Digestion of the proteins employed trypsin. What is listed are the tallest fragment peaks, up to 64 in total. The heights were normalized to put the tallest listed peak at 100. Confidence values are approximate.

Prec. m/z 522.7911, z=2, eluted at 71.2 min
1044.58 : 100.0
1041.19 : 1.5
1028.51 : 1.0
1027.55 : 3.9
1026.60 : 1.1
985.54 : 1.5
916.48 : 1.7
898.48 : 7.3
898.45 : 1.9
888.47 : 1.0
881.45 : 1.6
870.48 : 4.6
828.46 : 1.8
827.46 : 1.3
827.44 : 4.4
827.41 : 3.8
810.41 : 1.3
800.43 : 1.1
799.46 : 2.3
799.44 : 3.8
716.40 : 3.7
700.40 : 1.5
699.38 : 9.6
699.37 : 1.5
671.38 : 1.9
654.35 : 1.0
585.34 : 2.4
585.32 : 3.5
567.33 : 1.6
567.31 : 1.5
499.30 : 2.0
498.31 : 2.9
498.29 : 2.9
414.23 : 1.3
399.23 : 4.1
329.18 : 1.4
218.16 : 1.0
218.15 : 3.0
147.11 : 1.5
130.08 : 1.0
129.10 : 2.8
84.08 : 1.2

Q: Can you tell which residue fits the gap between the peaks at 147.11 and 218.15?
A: It works out to 71.04, which fits alanine (A) (residue mass 71.04).

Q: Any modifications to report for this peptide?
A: No reportable modification.

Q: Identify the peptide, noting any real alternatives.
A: RLEVSNQAK
Chance of being right: 99%
Alternative assignments: n/a

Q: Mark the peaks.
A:
147.11 y1
218.15 y2
888.47 y8
399.23 b3
498.31 b4
585.34 b5
699.38 b6
827.44 b7
414.23 b7++
898.48 b8
129.10 y1-H2O
329.18 y3-NH3
870.48 y8-H2O
567.33 b5-H2O
810.41 b7-NH3
881.45 b8-NH3
799.44 a7
1044.58 parent
84.08 K-NH3 immonium